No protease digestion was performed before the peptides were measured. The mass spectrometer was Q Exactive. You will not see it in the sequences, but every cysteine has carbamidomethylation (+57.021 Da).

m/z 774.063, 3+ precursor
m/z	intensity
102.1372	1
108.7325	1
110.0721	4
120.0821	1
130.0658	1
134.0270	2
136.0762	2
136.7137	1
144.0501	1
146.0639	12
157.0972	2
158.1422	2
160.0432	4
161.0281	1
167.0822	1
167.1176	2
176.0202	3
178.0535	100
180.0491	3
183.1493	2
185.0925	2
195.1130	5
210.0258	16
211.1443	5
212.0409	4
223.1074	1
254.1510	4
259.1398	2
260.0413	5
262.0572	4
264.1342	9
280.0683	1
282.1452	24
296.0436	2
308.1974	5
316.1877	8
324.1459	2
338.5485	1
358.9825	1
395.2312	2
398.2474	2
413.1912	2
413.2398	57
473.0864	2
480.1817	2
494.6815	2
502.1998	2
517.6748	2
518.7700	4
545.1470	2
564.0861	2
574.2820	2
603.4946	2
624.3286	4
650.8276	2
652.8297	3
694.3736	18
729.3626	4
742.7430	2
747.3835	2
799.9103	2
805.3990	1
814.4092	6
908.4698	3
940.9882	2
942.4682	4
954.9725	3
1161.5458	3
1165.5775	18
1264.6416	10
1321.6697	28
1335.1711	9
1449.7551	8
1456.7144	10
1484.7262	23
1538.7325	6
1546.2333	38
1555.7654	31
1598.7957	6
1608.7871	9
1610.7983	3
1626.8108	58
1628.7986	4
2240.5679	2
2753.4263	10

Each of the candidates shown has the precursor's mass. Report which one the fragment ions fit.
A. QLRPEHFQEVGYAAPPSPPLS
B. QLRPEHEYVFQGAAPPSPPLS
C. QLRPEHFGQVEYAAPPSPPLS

A. Ion types: b and y; matched: 12 for A, 7 for B and 9 for C.

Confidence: 99%
Peak annotations:
1626.8108  b14
413.2398  y4
1555.7654  b13
1321.6697  b11
282.1452  PPS internal
1484.7262  b12
694.3736  y7
1165.5775  b9
1264.6416  b10
1608.7871  b14-H2O
264.1342  PPS-H2O internal
316.1877  y3
1538.7325  b13-NH3
211.1443  PL internal
195.1130  PP internal
308.1974  PPL internal
518.7700  b8++
110.0721  imm H
652.8297  b11-NH3++
908.4698  b7
395.2312  y4-H2O
574.2820  b9-H2O++
183.1493  PL-CO internal
185.0925  PS internal
136.0762  imm Y
413.1912  HFQ internal
398.2474  b3
167.1176  PP-CO internal
157.0972  VG internal
805.3990  b14-NH3++
167.0822  PS-H2O internal
120.0821  imm F